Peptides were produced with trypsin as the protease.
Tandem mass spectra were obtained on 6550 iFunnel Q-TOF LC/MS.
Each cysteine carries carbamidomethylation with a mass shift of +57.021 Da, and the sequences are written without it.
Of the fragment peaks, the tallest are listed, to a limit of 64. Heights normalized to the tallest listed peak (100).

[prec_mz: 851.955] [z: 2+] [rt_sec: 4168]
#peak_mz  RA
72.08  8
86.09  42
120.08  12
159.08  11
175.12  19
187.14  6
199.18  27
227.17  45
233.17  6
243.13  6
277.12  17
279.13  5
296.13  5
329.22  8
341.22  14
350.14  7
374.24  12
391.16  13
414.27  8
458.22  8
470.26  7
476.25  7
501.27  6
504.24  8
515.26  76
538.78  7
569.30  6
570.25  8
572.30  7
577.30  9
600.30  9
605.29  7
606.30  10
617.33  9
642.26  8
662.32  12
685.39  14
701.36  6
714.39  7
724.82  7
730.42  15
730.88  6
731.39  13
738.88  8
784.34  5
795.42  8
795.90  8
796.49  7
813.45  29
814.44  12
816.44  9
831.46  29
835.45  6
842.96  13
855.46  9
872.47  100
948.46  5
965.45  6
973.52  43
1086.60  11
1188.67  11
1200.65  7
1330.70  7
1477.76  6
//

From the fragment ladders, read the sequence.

The neutral mass calculated from the precursor m/z 851.955 and charge 2+ is 1701.895 Da.

y series (read from the C-terminus; start 19.018, water plus a proton):
y1 175.12: +156.10 = R
y 515.26: +340.14 = unidentified residues
y 662.32: +147.06 = F
y 872.47: +210.15 = tentatively L/I + P, order unknown
y 973.52: +101.05 = T
y 1086.60: +113.08 = L/I
y 1200.65: +114.05 = N
Delta (MH+ - last y): 502.25 = unidentified residues

From the N-terminus, the b series, with one proton (1.007) as its origin:
b2 227.17: +226.16 = tentatively L/I + L/I
b3 374.24: +147.07 = F
b5 617.33: +243.09 = tentatively D + Q, or E + N, or G + W, order unknown
b6 730.42: +113.09 = L/I
b7 831.46: +101.04 = T
b 1188.67: +357.21 = unidentified residues

b 374.24 plus y 1200.65 differs from the neutral mass plus two protons by 129.02 = E

These singly charged ions give only part of the sequence: <gap 226.16>FENLT<gap 210.15>F<gap 340.14>R. Leu and Ile weigh the same, so both are written L.

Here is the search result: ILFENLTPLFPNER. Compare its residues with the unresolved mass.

IL accounts for the 226.16 gap (calc. 226.168).
PL accounts for the 210.15 gap (calc. 210.137).
PNE accounts for the 340.14 gap (calc. 340.138).
The whole peptide comes to 1701.909 Da, against 1701.895 measured.

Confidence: 99%
Ions assigned: 872.47 (y7), 515.26 (y4), 227.17 (b2), 973.52 (y8), 86.09 (Imm-L/I), 831.46 (b7), 813.45 (b7-H2O), 199.18 (a2), 175.12 (y1), 277.12 (internal FE), 730.42 (b6), 391.16 (internal FEN), 842.96 (parent-H2O++), 374.24 (b3), 662.32 (y5), 814.44 (b7-NH3), 120.08 (Imm-F), 1086.60 (y9), 1188.67 (b10), 617.33 (b5), 600.30 (b5-NH3), 504.24 (internal LFEN), 738.88 (y12++), 795.42 (y13++), 1200.65 (y10)